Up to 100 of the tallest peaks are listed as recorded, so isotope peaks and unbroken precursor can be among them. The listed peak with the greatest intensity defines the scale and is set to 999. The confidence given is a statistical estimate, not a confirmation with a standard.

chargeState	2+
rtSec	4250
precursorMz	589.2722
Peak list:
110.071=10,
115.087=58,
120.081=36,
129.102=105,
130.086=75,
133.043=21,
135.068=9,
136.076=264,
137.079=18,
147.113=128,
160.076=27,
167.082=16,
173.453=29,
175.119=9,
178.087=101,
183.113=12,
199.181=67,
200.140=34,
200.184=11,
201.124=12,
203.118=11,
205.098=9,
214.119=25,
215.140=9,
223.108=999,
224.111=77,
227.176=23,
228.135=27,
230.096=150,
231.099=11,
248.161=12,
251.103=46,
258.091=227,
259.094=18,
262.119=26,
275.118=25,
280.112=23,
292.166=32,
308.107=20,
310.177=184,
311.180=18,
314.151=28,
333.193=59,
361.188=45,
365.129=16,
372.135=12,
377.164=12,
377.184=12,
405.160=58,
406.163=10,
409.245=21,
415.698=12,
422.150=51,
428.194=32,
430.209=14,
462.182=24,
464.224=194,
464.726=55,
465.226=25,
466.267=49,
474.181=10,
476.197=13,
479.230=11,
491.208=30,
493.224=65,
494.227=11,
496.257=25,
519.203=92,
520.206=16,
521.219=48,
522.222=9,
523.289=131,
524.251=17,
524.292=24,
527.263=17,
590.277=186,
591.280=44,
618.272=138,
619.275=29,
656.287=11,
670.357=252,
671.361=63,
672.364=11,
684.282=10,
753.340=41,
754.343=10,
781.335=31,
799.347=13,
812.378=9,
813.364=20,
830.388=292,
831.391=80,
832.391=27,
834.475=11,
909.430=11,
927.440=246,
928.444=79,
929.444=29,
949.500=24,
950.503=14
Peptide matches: {"SYPC[+57.0215]FGGVYK": "99%"}
Modified residues: carbamidomethylation on C4
Molecular formula: C55H76N12O15S
Theoretical neutral mass: 1176.5274 Da
Precursor error: +2.1 ppm
Bond coverage: 8 of 9
From protein: Nicotinate phosphoribosyltransferase (pncB, D5RBZ8)
Location: 338-347
Taxon: Fusobacterium nucleatum
Peak assignments:
147.113,y1
310.177,y2
409.245,y3
466.267,y4
523.289,y5
670.357,y6
830.388,y7
415.698,y7++
927.440,y8
464.224,y8++
251.103,b2
129.102,y1-H2O
130.086,y1-NH3
292.166,y2-H2O
813.364,y7-NH3
223.108,a2
205.098,int FG
214.119,int GGV
230.096,int PC[+57.0215]-CO
258.091,int PC[+57.0215]
262.119,int FGG
280.112,int C[+57.0215]F-CO
308.107,int C[+57.0215]F
361.188,int FGGV
365.129,int C[+57.0215]FG
377.184,int GGVY
405.160,int PC[+57.0215]F
422.150,int C[+57.0215]FGG
462.182,int PC[+57.0215]FG
519.203,int PC[+57.0215]FGG
618.272,int PC[+57.0215]FGGV
120.081,imm(F)
133.043,imm(C(cam))
136.076,imm(Y)
137.079,imm(Y) iso1
224.111,a2 iso1
231.099,int PC[+57.0215]-CO iso1
259.094,int PC[+57.0215] iso1
311.180,y2 iso1
406.163,int PC[+57.0215]F iso1
464.726,y8++ iso1
465.226,y8++ iso2
520.206,int PC[+57.0215]FGG iso1
524.292,y5 iso1
619.275,int PC[+57.0215]FGGV iso1
671.361,y6 iso1
672.364,y6 iso2
831.391,y7 iso1
832.391,y7 iso2
928.444,y8 iso1
929.444,y8 iso2

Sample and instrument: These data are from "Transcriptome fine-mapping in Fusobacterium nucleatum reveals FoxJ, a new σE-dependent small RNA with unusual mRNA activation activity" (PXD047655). Organism of origin: Fusobacterium nucleatum subsp. nucleatum ATCC 23726. The sample: strain: ATCC 23726; material: cells; genome: NZ_CP028109.1. Peptides were generated by digestion with trypsin. Recorded with HCD fragmentation (instrument: Orbitrap Fusion).